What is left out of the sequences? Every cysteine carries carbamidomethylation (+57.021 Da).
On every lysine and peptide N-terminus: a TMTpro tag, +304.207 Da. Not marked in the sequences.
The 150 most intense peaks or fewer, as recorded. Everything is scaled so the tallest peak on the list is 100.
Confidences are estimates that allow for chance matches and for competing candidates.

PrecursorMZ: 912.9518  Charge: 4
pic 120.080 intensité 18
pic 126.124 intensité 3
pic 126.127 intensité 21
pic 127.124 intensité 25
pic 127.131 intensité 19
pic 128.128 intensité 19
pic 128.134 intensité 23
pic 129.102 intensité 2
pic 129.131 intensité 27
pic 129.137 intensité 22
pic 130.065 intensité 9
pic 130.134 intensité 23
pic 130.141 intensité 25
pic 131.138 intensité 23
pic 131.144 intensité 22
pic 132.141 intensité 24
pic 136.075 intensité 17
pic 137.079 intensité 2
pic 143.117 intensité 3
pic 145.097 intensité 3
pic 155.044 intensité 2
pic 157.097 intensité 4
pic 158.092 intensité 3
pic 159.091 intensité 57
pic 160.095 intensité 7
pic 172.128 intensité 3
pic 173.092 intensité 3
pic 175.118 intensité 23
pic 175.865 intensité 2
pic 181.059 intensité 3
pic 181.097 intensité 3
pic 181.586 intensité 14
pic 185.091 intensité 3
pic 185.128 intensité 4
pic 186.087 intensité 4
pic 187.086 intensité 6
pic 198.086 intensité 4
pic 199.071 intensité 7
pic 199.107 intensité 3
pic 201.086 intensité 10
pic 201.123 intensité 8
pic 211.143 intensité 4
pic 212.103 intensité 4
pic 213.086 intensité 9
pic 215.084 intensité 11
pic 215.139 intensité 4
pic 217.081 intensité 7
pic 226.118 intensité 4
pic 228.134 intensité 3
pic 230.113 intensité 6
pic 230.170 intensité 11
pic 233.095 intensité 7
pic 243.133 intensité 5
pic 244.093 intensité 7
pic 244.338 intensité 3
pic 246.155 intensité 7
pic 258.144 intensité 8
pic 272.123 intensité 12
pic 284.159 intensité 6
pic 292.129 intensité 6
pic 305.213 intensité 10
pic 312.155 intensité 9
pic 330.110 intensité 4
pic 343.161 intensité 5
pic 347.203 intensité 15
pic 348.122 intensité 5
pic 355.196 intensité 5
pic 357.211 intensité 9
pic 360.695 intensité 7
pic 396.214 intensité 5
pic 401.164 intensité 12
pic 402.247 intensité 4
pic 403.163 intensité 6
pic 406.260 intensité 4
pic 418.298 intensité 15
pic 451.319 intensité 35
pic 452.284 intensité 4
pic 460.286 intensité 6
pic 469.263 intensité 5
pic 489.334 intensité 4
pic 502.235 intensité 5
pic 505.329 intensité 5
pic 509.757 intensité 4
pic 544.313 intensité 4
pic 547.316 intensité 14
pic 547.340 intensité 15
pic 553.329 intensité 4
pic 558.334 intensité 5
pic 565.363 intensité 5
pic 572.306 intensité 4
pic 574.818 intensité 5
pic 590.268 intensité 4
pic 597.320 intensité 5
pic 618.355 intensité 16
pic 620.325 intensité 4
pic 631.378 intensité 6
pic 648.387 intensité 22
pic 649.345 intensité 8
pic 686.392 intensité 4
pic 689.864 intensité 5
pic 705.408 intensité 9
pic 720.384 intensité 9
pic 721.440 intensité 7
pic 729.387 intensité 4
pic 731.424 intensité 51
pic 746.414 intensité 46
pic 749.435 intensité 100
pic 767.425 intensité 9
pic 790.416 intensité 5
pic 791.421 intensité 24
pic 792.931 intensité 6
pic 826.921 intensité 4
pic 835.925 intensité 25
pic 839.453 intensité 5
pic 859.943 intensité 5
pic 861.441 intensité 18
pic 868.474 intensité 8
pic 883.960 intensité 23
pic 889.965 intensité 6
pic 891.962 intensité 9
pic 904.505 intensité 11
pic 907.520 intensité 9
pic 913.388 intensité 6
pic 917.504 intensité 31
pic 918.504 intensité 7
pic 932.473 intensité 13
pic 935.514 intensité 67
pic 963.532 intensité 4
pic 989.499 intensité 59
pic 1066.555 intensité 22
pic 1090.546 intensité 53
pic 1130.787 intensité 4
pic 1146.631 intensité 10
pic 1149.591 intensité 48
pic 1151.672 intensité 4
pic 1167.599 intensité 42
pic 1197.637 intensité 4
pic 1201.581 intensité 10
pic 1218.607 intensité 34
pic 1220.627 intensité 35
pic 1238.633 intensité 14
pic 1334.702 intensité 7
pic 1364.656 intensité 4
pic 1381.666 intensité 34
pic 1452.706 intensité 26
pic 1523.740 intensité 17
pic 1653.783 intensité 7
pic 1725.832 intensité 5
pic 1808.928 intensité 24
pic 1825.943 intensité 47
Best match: LETTWMTAVGLSEMAAEAAYQTGADQASITAR (0.99)
Modified residues: only the fixed ones
Share of listed intensity explained: 71%
Cleavages seen: 23 of 31
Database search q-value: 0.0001
From protein: Diablo IAP-binding mitochondrial protein (Diablo, Q9JIQ3)
Protein positions: 151-182
Organism: Mus musculus
Measured neutral mass: 3647.778 Da
Order not fixed by the main ion series: V9-E17
Labelled peaks:
ion	m/z
b(4)	749.435
b(5)	935.514
y(10)	989.499
immonium W	159.091
y(11)	1090.546
b(4)-H2O	731.424
b(7)-H2O	1149.591
y(7)	746.414
b(7)	1167.599
b(8)-H2O	1220.627
y(12)	1218.607
y(13)	1381.666
b(5)-H2O	917.504
reporter ion	129.131
y(14)	1452.706
reporter ion	127.124
reporter ion	130.141
reporter ion	132.141
reporter ion	128.134
reporter ion	130.134
y(1)	175.118
reporter ion	131.138
b(6)	1066.555
reporter ion	131.144
b(3)	648.387
reporter ion	129.137
reporter ion	126.127
reporter ion	127.131
reporter ion	128.128
y(8)	861.441
y(15)	1523.740
immonium Y	136.075
y(6)	618.355
y(3)	347.203
b(2)	547.340
b(1)	418.298
y(5)	547.316
b(8)	1238.633
y(9)	932.473
int(AAE)	272.123
int(MT-H2O)	215.084
y(12)-NH3	1201.581
intact tag	305.213
int(AE)	201.086
a(5)	907.520
int(VGLS)	357.211
int(LS)	201.123
int(GLS)	258.144
int(MT)	233.095
b(5)-H2O M+1	918.504
int(SE-H2O)	199.071
int(SE)	217.081
int(DQ)	244.093
y(2)	246.155
immonium W M+1	160.095
a(4)	721.440
int(EMAA)	403.163
y(4)	460.286
int(QT)	230.113
int(YQ)	292.129
int(SEM)	348.122
int(AAEA)	343.161
int(VG)	157.097
int(SEM-H2O)	330.110
y(7)-NH3	729.387
int(QT-H2O)	212.103
int(IT)	215.139
int(TA)	173.092
int(TA-CO)	145.097
int(AVG)	228.134
y(1)-NH3	158.092
reporter ion	126.124
immonium Y M+1	137.079
int(VG-CO)	129.102

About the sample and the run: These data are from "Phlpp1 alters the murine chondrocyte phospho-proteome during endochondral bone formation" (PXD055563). Sample source (organism): Mus musculus. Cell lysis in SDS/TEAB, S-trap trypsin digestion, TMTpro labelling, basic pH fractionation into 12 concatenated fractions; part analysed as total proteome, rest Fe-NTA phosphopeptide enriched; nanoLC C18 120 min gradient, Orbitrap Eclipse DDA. Conditions of this sample: material: chondrocytes; extract: total protein (unenriched); fraction: 10. The protein sample was treated with trypsin for digestion.